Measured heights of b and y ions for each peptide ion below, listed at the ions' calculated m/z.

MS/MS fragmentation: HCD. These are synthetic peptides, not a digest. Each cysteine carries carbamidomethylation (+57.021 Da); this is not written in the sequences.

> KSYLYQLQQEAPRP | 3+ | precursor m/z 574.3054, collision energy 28
(116.071 212) "y1";
(185.116 39) "y3++";
(216.134 33) "b2";
(220.634 15) "y4++";
(272.172 71) "y2";
(349.185 67) "y6++";
(369.224 454) "y3";
(379.198 35) "b3";
(392.205 211) "b6++";
(413.214 69) "y7++";
(440.262 473) "y4";
(448.747 69) "b7++";
(469.756 29) "y8++";
(492.282 328) "b4";
(512.777 54) "b8++";
(569.304 603) "y5";
(576.806 65) "b9++";
(641.327 24) "b10++";
(655.345 351) "b5";
(697.363 999) "y6";
(783.404 543) "b6";
(803.423 30) "b13++";
(825.421 332) "y7";
(896.488 298) "b7";
(938.505 110) "y8";
(1024.546 97) "b8"

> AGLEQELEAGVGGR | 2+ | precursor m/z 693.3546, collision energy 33
(129.066 56) "b2";
(175.119 67) "y1";
(232.140 79) "y2";
(242.150 366) "b3";
(289.162 504) "y3";
(371.193 335) "b4";
(388.230 154) "y4";
(445.252 580) "y5";
(499.251 243) "b5";
(508.262 28) "y10++";
(516.289 835) "y6";
(628.294 123) "b6";
(645.331 922) "y7";
(741.378 53) "b7";
(758.416 999) "y8";
(870.420 80) "b8";
(887.458 913) "y9";
(941.457 23) "b9";
(998.479 267) "b10";
(1015.517 758) "y10";
(1097.547 8) "b11";
(1144.559 300) "y11";
(1257.643 13) "y12"

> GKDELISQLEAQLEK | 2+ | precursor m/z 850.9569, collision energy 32
(147.113 140) "y1";
(186.124 361) "b2";
(276.155 159) "y2";
(301.151 281) "b3";
(389.239 210) "y3";
(430.193 277) "b4";
(492.772 6) "b9++";
(517.298 183) "y4";
(543.277 422) "b5";
(557.293 13) "b10++";
(588.335 361) "y5";
(592.812 8) "b11++";
(656.361 346) "b6";
(656.841 12) "b12++";
(713.383 11) "b13++";
(717.378 242) "y6";
(743.393 74) "b7";
(822.446 32) "y14++";
(830.462 244) "y7";
(871.452 73) "b8";
(958.520 132) "y8";
(984.536 68) "b9";
(1045.552 999) "y9";
(1113.579 51) "b10";
(1158.636 526) "y10";
(1184.616 42) "b11";
(1271.721 180) "y11";
(1312.674 51) "b12";
(1400.763 73) "y12";
(1425.758 21) "b13";
(1515.790 140) "y13";
(1554.801 20) "b14"

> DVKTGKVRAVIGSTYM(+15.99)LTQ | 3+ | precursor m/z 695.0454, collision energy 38
(147.076 999) "y1";
(215.103 36) "b2";
(248.124 600) "y2";
(343.198 102) "b3";
(444.245 114) "b4";
(527.822 76) "b10++";
(584.364 96) "b11++";
(612.875 61) "b12++";
(656.391 153) "b13++";
(706.915 341) "b14++";
(788.446 165) "b15++";
(861.964 48) "b16++";
(1054.637 55) "b10"